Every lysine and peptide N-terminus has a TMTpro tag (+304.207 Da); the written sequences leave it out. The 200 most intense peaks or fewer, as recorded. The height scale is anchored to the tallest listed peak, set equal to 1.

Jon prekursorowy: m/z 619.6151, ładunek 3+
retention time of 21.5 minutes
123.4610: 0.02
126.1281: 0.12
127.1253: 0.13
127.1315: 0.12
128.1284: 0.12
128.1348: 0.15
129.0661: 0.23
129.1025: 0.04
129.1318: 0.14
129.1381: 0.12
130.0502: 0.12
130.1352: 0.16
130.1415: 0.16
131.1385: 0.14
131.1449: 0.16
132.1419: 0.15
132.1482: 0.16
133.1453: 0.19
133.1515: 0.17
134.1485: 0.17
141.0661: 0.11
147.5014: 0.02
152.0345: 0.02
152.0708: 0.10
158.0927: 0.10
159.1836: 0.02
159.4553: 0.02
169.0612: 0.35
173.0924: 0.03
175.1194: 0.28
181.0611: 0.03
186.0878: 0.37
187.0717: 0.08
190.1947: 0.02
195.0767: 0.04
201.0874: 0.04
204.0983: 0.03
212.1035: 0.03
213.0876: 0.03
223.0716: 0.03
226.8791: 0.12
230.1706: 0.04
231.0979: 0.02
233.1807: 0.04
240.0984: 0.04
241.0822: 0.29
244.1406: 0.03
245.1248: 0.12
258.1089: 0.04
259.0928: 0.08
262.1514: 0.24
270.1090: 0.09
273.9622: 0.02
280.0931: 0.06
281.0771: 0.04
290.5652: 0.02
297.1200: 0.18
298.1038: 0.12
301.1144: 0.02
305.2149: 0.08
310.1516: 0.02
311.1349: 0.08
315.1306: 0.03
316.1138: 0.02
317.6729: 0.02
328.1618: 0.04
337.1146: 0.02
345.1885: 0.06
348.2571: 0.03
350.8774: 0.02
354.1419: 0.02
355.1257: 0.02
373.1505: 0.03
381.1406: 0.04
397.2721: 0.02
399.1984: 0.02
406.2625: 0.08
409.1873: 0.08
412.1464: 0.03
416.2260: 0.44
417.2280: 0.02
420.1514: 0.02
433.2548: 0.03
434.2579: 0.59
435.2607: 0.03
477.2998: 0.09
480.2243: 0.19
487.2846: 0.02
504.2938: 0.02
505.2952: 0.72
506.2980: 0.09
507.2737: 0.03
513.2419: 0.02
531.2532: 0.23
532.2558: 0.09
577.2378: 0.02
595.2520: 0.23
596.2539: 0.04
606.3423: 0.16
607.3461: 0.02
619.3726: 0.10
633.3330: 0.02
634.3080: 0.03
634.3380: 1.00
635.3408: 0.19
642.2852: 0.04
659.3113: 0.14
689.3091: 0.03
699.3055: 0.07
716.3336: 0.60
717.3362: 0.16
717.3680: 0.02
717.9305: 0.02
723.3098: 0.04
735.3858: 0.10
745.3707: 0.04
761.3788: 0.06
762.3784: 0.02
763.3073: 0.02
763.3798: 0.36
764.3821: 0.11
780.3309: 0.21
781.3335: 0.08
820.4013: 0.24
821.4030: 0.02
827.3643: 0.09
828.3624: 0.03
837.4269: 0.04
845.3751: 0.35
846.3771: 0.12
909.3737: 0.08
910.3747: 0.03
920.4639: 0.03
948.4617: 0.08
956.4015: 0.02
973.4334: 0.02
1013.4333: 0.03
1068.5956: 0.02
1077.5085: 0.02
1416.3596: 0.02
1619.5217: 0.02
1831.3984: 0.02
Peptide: EAEEGQEGQDAM(ox)SR (0.99)
Mods: oxidation on M12
Elemental formula: C66[13C]7H118N20[15N]2O32S
Monoisotopic mass: 1855.8179 Da
Precursor mass error: +3.0 ppm
Matched intensity: 83%
Bond coverage: 13 of 13
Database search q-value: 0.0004
From protein: Protein unc-13 homolog A (Unc13a, Q62768)
Neutral mass: 1855.823 Da
Order not fixed by the main ion series: none
What each peak is:
  126.13 tag reporter
  127.13 tag reporter
  127.13 tag reporter
  128.13 tag reporter
  128.13 tag reporter
  129.13 tag reporter
  129.14 tag reporter
  130.14 tag reporter
  130.14 tag reporter
  131.14 tag reporter
  131.14 tag reporter
  132.14 tag reporter
  132.15 tag reporter
  133.15 tag reporter
  133.15 tag reporter
  134.15 tag reporter
  158.09 y1-NH3
  169.06 internal EG-H2O
  173.09 internal AE-CO
  175.12 y1
  186.09 internal GQ
  187.07 internal EG
  201.09 internal AE
  231.10 internal EE-CO
  240.10 internal QE-H2O
  241.08 internal EE-H2O
  244.14 y2-H2O
  245.12 y2-NH3
  258.11 internal QE
  259.09 internal EE
  262.15 y2
  297.12 internal EGQ-H2O
  298.10 internal EEG-H2O
  301.11 internal GQD
  305.21 whole tag
  315.13 internal EGQ
  316.11 internal EEG
  345.19 y3-CH4SO
  406.26 a1
  409.19 y3
  416.23 y4-CH4SO
  417.23 y4-CH4SO iso1
  434.26 b1
  435.26 b1 iso1
  477.30 a2
  480.22 y4
  487.28 b2-H2O
  505.30 b2
  506.30 b2 iso1
  531.25 y5-CH4SO
  532.26 y5-CH4SO iso1
  577.24 y5-H2O
  595.25 y5
  596.25 y5 iso1
  606.34 a3
  607.35 a3 iso1
  634.34 b3
  635.34 b3 iso1
  659.31 y6-CH4SO
  716.33 y7-CH4SO
  717.34 y7-CH4SO iso1
  723.31 y6
  735.39 a4
  745.37 b4-H2O
  763.31 y7-NH3
  763.38 b4
  764.38 b4 iso1
  780.33 y7
  781.33 y7 iso1
  820.40 b5
  821.40 b5 iso1
  845.38 y8-CH4SO
  846.38 y8-CH4SO iso1
  909.37 y8
  910.37 y8 iso1
  920.46 a6
  948.46 b6
  973.43 y9-CH4SO
  1077.51 b7

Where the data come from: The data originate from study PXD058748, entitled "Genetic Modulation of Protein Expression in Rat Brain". Taxon: Rattus norvegicus. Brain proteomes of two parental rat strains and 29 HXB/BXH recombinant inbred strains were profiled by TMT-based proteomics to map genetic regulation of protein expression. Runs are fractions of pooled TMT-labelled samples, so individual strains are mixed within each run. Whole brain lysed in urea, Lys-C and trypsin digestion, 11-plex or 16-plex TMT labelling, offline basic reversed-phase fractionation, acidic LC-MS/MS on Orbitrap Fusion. Enzyme: trypsin. Acquisition: HCD on Orbitrap Fusion.